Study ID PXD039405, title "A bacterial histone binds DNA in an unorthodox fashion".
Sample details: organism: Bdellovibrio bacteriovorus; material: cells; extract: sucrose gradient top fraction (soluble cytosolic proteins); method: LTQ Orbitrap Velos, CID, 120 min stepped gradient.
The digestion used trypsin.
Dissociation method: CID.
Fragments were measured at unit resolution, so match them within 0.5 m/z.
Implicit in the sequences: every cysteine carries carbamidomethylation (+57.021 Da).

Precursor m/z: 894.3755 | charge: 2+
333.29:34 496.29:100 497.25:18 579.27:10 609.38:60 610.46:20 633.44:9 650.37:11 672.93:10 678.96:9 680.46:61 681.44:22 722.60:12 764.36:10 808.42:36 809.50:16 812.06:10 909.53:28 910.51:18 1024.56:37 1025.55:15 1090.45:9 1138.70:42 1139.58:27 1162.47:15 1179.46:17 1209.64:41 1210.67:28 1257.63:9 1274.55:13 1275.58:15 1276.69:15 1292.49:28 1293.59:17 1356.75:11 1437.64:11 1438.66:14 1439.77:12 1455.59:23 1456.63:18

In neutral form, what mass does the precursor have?
It comes to 1786.736 Da, via (m/z − 1.00728) × 2.

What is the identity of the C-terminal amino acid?
That is arginine (R).

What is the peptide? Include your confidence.
DNDSM[+15.9949]ANDTQALYSAR
Certainty: 99%

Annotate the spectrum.
333.29 y3
496.29 y4
497.25 y4 13C
579.27 b5
609.38 y5
610.46 y5 13C
650.37 b6
678.96 y12^2+
680.46 y6
681.44 y6 13C
722.60 y13^2+
764.36 b7
808.42 y7
809.50 y7 13C
909.53 y8
910.51 y8 13C
1024.56 y9
1025.55 y9 13C
1090.45 b10-18
1138.70 y10
1139.58 y10 13C
1162.47 b11-17
1179.46 b11
1209.64 y11
1210.67 y11 13C
1274.55 b12-18
1275.58 b12-17
1276.69 b12-17 13C
1292.49 b12
1293.59 b12 13C
1356.75 y12
1437.64 b13-18
1438.66 b13-17
1439.77 b13-17 13C
1455.59 b13
1456.63 b13 13C

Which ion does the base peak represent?
At m/z 496.29 the ion is y4, which denotes the last 4 residues (YSAR), charge 1+.

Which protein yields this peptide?
Uncharacterized protein (Bd3604, Q6MHE5, Bdellovibrio bacteriovorus), residues 361 to 376.

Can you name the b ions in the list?
b5, b6, b7, b11, b12 and b13.